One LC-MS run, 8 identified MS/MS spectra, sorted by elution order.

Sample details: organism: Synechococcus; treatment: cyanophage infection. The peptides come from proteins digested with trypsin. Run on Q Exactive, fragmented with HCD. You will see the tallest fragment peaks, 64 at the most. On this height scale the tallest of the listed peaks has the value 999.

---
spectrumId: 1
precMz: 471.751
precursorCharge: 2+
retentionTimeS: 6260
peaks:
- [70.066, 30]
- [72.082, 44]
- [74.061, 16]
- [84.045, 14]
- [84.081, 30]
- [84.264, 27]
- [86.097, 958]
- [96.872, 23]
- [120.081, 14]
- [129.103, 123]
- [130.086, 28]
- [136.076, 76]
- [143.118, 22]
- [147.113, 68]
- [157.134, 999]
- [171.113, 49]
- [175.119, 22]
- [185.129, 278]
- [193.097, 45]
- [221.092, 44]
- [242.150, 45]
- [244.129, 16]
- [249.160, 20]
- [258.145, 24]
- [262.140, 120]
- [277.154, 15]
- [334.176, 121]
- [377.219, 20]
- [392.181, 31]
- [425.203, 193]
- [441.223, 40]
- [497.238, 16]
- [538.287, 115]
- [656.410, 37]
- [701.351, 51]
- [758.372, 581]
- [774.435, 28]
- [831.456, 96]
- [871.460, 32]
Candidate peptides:
- ALGYIYDK (prob. 0.99)
Peak assignments: 84.081 -> imm(K-NH3); 86.097 -> imm(L/I); 129.103 -> y1-H2O+; 130.086 -> y1-NH3+; 136.076 -> imm(Y); 143.118 -> internal-LG-CO; 147.113 -> y1+; 157.134 -> a2+; 171.113 -> internal-LG; 185.129 -> b2+; 193.097 -> internal-GY-CO; 221.092 -> internal-GY; 242.150 -> b3+; 244.129 -> y2-H2O+; 249.160 -> internal-YI-CO; 262.140 -> y2+; 277.154 -> internal-YI; 334.176 -> internal-LGY; 392.181 -> internal-IYD; 425.203 -> y3+; 497.238 -> internal-GYIY; 538.287 -> y4+; 701.351 -> y5+; 758.372 -> y6+; 871.460 -> y7+

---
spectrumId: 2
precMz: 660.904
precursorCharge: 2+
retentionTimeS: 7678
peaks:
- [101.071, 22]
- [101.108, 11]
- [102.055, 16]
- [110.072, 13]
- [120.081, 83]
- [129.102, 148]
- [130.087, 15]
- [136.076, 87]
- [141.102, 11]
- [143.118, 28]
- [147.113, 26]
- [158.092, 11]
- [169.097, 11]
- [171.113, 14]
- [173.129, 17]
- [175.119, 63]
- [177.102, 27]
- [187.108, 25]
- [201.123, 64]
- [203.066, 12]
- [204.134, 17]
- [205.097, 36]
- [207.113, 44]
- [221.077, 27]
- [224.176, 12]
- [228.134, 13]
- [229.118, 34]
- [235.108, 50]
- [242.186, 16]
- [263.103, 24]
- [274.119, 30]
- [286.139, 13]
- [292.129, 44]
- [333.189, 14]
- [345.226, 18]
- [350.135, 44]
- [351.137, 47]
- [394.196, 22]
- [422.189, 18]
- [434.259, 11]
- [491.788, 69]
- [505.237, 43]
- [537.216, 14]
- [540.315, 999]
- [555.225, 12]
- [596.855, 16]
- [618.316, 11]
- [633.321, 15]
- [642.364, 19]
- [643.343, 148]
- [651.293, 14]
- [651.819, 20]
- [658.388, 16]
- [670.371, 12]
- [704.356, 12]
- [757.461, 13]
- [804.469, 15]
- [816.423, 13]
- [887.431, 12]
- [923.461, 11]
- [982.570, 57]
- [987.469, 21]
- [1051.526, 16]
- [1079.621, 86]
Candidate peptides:
- KLPPQVVEAALR (prob. 0.99)
Peak assignments: 101.071 -> imm(Q); 101.108 -> a1+; 102.055 -> imm(E); 158.092 -> y1-NH3+; 175.119 -> y1+; 201.123 -> internal-VE-CO; 224.176 -> b2-H2O+; 228.134 -> internal-QV; 229.118 -> internal-VE; 242.186 -> b2+; 434.259 -> y8-H2O++; 491.788 -> y9++; 540.315 -> y10++; 596.855 -> y11++; 658.388 -> y6+; 757.461 -> y7+; 982.570 -> y9+; 1079.621 -> y10+

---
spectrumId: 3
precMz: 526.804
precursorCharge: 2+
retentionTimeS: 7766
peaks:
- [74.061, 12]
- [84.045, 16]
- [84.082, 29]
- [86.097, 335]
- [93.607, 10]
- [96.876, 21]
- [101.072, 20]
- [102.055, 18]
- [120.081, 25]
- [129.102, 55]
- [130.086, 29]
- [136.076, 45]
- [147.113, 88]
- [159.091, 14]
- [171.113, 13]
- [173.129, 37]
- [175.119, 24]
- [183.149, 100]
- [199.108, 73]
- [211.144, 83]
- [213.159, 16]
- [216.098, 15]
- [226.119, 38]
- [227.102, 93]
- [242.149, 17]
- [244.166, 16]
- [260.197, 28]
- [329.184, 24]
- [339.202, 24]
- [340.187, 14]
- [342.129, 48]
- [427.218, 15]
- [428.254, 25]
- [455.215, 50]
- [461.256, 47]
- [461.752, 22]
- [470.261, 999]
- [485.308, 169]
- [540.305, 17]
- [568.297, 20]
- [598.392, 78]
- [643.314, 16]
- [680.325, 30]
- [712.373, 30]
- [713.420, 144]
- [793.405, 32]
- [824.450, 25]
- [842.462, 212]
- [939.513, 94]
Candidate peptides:
- LPEDLPQIK (prob. 0.99)
Peak assignments: 84.045 -> imm(E-H2O); 84.082 -> imm(K-NH3); 86.097 -> imm(L/I); 101.072 -> imm(Q); 102.055 -> imm(E); 129.102 -> y1-H2O+; 130.086 -> y1-NH3+; 147.113 -> y1+; 183.149 -> a2+; 199.108 -> internal-PE-CO; 211.144 -> b2+; 226.119 -> internal-PQ; 227.102 -> internal-PE; 242.149 -> internal-QI; 260.197 -> y2+; 339.202 -> internal-LPQ; 340.187 -> b3+; 342.129 -> internal-PED; 427.218 -> a4+; 455.215 -> b4+; 461.256 -> y8-H2O++; 461.752 -> y8-NH3++; 470.261 -> y8++; 485.308 -> y4+; 540.305 -> a5+; 568.297 -> b5+; 598.392 -> y5+; 680.325 -> internal-PEDLPQ; 713.420 -> y6+; 793.405 -> b7+; 824.450 -> y7-H2O+; 842.462 -> y7+; 939.513 -> y8+

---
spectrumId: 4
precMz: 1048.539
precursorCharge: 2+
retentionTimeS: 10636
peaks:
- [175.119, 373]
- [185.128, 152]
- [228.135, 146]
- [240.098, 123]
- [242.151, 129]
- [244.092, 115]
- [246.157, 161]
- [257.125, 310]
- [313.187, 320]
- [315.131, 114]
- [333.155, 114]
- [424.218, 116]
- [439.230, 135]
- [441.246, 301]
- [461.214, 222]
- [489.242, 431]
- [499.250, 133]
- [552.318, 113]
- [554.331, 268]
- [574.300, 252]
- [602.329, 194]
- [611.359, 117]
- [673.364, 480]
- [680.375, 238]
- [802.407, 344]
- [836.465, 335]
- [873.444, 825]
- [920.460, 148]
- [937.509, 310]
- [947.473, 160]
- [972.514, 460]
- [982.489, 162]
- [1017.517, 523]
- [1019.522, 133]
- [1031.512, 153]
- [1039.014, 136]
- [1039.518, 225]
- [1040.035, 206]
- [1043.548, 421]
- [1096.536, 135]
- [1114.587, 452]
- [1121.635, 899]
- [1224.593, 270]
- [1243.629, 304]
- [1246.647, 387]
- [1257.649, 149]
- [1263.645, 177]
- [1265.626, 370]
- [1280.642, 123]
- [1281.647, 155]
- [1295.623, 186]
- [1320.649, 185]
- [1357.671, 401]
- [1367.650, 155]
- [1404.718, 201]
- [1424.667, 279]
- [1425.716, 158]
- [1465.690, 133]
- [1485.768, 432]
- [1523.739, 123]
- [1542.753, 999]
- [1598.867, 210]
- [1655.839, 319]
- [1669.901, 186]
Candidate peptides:
- ALQQLGQNEAAVAEAINEAR (prob. 0.99)
Peak assignments: 175.119 -> y1+; 185.128 -> b2+; 228.135 -> internal-IN; 242.151 -> internal-LQ; 244.092 -> internal-NE; 246.157 -> y2+; 257.125 -> internal-QQ; 313.187 -> b3+; 315.131 -> internal-NEA; 424.218 -> b4-NH3+; 441.246 -> b4+; 489.242 -> y4+; 554.331 -> b5+; 602.329 -> y5+; 673.364 -> y6+; 802.407 -> y7+; 873.444 -> y8+; 947.473 -> y18-H2O++; 972.514 -> y9+; 982.489 -> b9+; 1040.035 -> parent-NH3++; 1043.548 -> y10+; 1114.587 -> y11+; 1243.629 -> y12+; 1357.671 -> y13+; 1542.753 -> y15+; 1655.839 -> y16+

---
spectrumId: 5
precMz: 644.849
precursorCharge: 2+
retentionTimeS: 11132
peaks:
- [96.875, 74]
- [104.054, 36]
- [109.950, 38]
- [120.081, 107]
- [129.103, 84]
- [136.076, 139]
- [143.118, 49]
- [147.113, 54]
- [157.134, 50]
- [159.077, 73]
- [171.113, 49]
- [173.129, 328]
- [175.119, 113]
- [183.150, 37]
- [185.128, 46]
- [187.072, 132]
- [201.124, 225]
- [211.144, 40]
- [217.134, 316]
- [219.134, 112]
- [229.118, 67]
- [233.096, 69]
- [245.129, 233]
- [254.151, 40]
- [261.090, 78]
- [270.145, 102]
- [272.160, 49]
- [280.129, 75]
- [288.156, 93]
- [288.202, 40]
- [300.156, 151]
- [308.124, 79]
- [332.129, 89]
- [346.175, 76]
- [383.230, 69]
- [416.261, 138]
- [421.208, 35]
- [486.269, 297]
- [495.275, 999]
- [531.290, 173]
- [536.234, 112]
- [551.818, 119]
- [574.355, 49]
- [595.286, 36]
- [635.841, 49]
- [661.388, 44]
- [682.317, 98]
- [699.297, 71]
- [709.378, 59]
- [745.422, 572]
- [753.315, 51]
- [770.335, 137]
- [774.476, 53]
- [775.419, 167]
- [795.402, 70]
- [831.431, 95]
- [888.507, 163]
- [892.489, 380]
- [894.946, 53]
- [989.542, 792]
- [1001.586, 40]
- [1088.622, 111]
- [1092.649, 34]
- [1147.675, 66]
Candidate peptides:
- ADLPFTLDQLR (prob. 0.99)
Peak assignments: 120.081 -> imm(F); 159.077 -> a2+; 175.119 -> y1+; 183.150 -> internal-LP-CO; 187.072 -> b2+; 201.124 -> internal-DL-CO; 211.144 -> internal-LP; 217.134 -> internal-PF-CO; 229.118 -> internal-DL; 245.129 -> internal-PF; 272.160 -> a3+; 288.202 -> y2+; 300.156 -> b3+; 346.175 -> internal-PFT; 416.261 -> y3+; 486.269 -> y8-H2O++; 495.275 -> y8++; 531.290 -> y4+; 551.818 -> y9++; 635.841 -> parent-H2O++; 745.422 -> y6+; 892.489 -> y7+; 989.542 -> y8+

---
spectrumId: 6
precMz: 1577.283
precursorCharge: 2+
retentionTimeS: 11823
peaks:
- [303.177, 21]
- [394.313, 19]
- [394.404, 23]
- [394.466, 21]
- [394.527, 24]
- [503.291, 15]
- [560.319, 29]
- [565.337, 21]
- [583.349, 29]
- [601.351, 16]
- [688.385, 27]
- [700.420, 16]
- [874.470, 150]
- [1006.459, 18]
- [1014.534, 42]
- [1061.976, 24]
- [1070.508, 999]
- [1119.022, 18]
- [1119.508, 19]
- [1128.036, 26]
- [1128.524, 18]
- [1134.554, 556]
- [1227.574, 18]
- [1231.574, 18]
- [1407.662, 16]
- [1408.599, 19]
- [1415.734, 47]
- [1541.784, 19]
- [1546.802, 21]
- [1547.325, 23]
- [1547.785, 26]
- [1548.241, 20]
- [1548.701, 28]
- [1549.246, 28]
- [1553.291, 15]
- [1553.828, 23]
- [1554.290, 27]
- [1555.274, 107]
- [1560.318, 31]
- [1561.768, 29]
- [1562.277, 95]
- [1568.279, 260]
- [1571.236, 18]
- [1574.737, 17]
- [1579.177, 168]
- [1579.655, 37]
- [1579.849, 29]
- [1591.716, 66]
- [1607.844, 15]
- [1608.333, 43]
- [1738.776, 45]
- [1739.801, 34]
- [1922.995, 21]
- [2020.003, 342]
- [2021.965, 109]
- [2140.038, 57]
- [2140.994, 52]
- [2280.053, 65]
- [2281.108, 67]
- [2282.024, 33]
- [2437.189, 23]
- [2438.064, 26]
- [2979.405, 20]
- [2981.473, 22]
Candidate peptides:
- SVITTVVGAADSASRFPSASDMESVQGSIQR (prob. 0.90)
Peak assignments: 303.177 -> y2+; 503.291 -> y4+; 560.319 -> y5+; 583.349 -> b6-H2O+; 601.351 -> b6+; 688.385 -> y6+; 700.420 -> b7+; 874.470 -> y8+; 1014.534 -> b11+; 1061.976 -> y20-NH3++; 1070.508 -> y20++; 1119.022 -> y21-H2O++; 1119.508 -> y21-NH3++; 1128.036 -> y21++; 1134.554 -> y10+; 1227.574 -> y24++; 1231.574 -> y11-H2O+; 1407.662 -> y13+; 1415.734 -> b15+; 1568.279 -> parent-H2O++; 1574.737 -> y15-NH3+; 1591.716 -> y15+; 1738.776 -> y16+; 2020.003 -> b21+; 2140.038 -> y20+; 2280.053 -> b23+; 2979.405 -> b30+

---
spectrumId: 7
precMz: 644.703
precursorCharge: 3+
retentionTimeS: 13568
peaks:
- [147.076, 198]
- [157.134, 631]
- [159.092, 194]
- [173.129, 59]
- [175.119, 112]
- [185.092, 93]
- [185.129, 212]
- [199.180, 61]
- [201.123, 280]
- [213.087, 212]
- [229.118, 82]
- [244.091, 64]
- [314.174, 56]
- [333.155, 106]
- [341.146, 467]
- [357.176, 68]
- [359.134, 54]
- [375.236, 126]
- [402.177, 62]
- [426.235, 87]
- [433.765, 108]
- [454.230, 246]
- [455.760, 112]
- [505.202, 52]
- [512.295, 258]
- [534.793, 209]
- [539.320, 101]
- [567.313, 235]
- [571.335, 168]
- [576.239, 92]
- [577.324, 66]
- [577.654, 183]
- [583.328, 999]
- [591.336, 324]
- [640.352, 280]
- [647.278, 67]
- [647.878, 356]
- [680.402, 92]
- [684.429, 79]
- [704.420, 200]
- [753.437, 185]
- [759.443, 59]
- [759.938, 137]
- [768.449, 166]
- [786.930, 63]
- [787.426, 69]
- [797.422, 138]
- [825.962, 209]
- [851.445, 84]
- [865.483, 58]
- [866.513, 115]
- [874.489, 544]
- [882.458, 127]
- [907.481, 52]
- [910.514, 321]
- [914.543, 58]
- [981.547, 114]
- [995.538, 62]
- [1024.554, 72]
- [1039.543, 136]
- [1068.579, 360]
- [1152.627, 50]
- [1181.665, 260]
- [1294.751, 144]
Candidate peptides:
- ALPDQLLLSDLLQHTVR (prob. 0.99)
Peak assignments: 157.134 -> a2+; 173.129 -> internal-LS-CO; 175.119 -> y1+; 185.092 -> internal-PD-CO; 185.129 -> b2+; 201.123 -> internal-LS; 213.087 -> internal-PD; 229.118 -> internal-DL; 244.091 -> internal-DQ; 341.146 -> internal-PDQ; 357.176 -> internal-DQL; 375.236 -> y3+; 433.765 -> y7++; 454.230 -> internal-LPDQ; 512.295 -> y4+; 534.793 -> y9++; 567.313 -> internal-PDQLL; 583.328 -> y15+++; 591.336 -> y10++; 640.352 -> y5+; 647.878 -> y11++; 680.402 -> internal-PDQLLL; 704.420 -> y12++; 753.437 -> y6+; 759.443 -> y13-H2O++; 759.938 -> y13-NH3++; 768.449 -> y13++; 825.962 -> y14++; 865.483 -> y15-H2O++; 866.513 -> y7+; 874.489 -> y15++; 981.547 -> y8+; 1068.579 -> y9+; 1181.665 -> y10+; 1294.751 -> y11+

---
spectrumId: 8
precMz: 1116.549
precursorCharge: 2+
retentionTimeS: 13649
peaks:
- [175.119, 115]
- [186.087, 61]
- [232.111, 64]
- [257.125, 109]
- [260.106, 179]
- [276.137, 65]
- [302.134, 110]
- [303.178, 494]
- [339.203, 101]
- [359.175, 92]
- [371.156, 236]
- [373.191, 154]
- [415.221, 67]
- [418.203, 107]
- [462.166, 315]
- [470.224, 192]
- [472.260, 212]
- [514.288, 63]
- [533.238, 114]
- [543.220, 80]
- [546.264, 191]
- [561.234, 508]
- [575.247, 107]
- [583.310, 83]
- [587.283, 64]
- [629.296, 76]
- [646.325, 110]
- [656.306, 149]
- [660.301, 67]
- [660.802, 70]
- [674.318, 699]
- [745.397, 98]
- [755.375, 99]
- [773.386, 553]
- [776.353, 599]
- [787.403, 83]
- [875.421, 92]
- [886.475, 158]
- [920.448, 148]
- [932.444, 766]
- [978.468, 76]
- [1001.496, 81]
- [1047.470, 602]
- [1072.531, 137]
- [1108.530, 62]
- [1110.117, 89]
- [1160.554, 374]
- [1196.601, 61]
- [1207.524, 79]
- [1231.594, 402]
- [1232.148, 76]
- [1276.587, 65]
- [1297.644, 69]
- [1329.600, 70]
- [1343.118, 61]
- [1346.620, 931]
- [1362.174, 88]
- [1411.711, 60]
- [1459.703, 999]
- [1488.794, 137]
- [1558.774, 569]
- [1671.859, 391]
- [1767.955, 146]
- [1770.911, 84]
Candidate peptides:
- SDVC[Carbamidomethyl]VLVIDALDGVTEQDQR (prob. 0.99)
Peak assignments: 175.119 -> y1+; 232.111 -> internal-VC[Carbamidomethyl]-CO; 260.106 -> internal-VC[Carbamidomethyl]; 302.134 -> b3+; 303.178 -> y2+; 359.175 -> internal-VC[Carbamidomethyl]V; 373.191 -> internal-C[Carbamidomethyl]VL; 418.203 -> y3+; 462.166 -> b4+; 472.260 -> internal-VC[Carbamidomethyl]VL; 533.238 -> a5+; 543.220 -> b5-H2O+; 546.264 -> y4+; 561.234 -> b5+; 646.325 -> a6+; 656.306 -> b6-H2O+; 674.318 -> b6+; 745.397 -> a7+; 755.375 -> b7-H2O+; 773.386 -> b7+; 776.353 -> y6+; 875.421 -> y7+; 886.475 -> b8+; 932.444 -> y8+; 1001.496 -> b9+; 1047.470 -> y9+; 1072.531 -> b10+; 1160.554 -> y10+; 1231.594 -> y11+; 1329.600 -> y12-NH3+; 1346.620 -> y12+; 1459.703 -> y13+; 1558.774 -> y14+; 1671.859 -> y15+; 1770.911 -> y16+